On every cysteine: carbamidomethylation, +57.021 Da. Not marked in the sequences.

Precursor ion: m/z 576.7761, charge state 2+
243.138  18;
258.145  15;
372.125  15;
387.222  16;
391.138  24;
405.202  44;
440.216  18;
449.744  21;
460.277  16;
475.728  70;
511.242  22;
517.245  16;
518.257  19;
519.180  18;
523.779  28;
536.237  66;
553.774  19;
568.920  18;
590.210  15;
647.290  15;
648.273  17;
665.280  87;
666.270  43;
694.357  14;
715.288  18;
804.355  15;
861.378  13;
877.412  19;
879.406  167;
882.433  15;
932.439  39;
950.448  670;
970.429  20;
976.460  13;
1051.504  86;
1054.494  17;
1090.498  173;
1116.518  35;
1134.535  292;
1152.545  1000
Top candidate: TTAK(hib)EMEEK
Certainty: 0.90
Other candidates: none
Modifications: hydroxyisobutyrylation on K4
Molecular formula: C47H81N11O20S
Monoisotopic mass: 1151.5380 Da
Precursor mass error: -0.3 ppm
Bond coverage: 7 of 8
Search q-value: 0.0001
Protein: Ankycorbin (Rai14, Q9EP71)
Residues: 741-749
Taxon: Mus musculus
Peak identities:
243.138  18 "n/a";
258.145  15 "y_2-H2O";
372.125  15 "n/a";
387.222  16 "int TAK(hib)";
391.138  24 "n/a";
405.202  44 "y_3";
440.216  18 "y_6 2+";
449.744  21 "n/a";
460.277  16 "n/a";
475.728  70 "y_7 2+";
511.242  22 "n/a";
517.245  16 "y_8-H2O 2+";
518.257  19 "n/a";
519.180  18 "n/a";
523.779  28 "n/a";
536.237  66 "y_4";
553.774  19 "n/a";
568.920  18 "n/a";
590.210  15 "n/a";
647.290  15 "n/a";
648.273  17 "n/a";
665.280  87 "y_5";
666.270  43 "n/a";
694.357  14 "n/a";
715.288  18 "n/a";
804.355  15 "n/a";
861.378  13 "n/a";
877.412  19 "b_7";
879.406  167 "y_6";
882.433  15 "n/a";
932.439  39 "y_7-H2O";
950.448  670 "y_7";
970.429  20 "n/a";
976.460  13 "n/a";
1051.504  86 "y_8";
1054.494  17 "n/a";
1090.498  173 "n/a";
1116.518  35 "n/a";
1134.535  292 "n/a";
1152.545  1000 "prec"

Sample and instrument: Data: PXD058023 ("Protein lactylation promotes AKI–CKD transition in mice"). Sample origin: Mus musculus. Experimental condition: material: kidney. Digestion protease: trypsin. Tandem mass spectra were obtained on timsTOF Pro. Processing: isotope clusters collapsed and converted to charge 1; other peaks left as measured.